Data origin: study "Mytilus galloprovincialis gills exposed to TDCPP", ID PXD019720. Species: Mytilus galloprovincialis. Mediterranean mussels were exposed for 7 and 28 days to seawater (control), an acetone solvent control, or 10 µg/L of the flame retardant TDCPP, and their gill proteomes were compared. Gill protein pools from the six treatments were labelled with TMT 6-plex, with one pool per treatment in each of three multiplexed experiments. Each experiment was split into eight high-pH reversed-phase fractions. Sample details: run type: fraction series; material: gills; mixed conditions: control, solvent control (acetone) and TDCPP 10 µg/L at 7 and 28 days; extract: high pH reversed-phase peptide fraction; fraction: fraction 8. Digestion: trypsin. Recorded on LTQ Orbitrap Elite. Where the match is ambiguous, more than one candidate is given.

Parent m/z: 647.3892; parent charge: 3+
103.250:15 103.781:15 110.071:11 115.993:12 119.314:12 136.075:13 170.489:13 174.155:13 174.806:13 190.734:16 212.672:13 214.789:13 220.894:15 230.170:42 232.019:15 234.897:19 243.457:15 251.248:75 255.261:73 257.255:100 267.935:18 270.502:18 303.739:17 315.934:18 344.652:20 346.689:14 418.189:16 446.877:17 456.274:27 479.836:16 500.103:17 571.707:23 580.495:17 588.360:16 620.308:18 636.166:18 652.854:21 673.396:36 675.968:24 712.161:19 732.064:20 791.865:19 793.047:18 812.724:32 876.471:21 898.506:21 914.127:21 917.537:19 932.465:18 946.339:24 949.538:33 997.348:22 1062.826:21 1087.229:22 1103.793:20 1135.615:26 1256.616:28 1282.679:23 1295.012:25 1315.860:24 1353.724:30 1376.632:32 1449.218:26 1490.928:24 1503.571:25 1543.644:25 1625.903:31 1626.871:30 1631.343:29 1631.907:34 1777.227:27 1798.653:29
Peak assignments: 673.396: y6; 949.538: y8; 1135.615: y9; 1282.679: y10; 1353.724: y11; 136.075: imm. Y; 230.170: intact tag
Plausible peptides:
#1 [+229.1629]-K[+229.1629]AFWYLTNIIGR (fairly confident)
Precursor error: +0.4 ppm
Matched intensity: 12%
From protein: Hypoxia up-regulated protein 1 (MGAL_10B092176A, A0A8B6D4X4)